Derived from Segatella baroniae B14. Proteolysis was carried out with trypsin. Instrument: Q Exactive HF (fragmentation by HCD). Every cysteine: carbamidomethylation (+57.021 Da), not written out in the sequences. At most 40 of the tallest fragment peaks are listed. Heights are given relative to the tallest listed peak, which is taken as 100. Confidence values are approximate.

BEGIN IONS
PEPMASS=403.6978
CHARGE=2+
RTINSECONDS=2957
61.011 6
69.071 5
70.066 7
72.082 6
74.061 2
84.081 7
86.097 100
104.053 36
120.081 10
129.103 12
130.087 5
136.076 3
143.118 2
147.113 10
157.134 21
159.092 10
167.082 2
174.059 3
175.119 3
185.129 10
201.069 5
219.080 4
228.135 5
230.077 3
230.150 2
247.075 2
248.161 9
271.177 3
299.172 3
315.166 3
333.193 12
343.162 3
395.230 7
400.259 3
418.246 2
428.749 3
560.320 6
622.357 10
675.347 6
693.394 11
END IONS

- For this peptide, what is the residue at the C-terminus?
  K (lysine).

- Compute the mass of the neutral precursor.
  805.381 Da, from (m/z − 1.00728) × 2.

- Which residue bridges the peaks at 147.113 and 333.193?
  Gap 186.080: tryptophan (W), residue mass 186.079.

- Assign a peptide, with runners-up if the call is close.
  MDGGIWK (prob. 95%)

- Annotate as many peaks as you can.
  147.113: y1; 333.193: y2; 560.320: y5; 675.347: y6; 247.075: b2; 129.103: y1-18; 130.087: y1-17; 219.080: a2; 228.135: int(GGI); 230.077: int(DGG); 343.162: int(DGGI); 84.081: K-17 immonium; 86.097: L/I immonium; 104.053: M immonium; 159.092: W immonium
Probably co-isolated: IAGGIFTK, 2+, precursor 403.74. Ions: 185.129: b2; 248.161: y2; 299.172: b4; 395.230: y3; 622.357: y6; 693.394: y7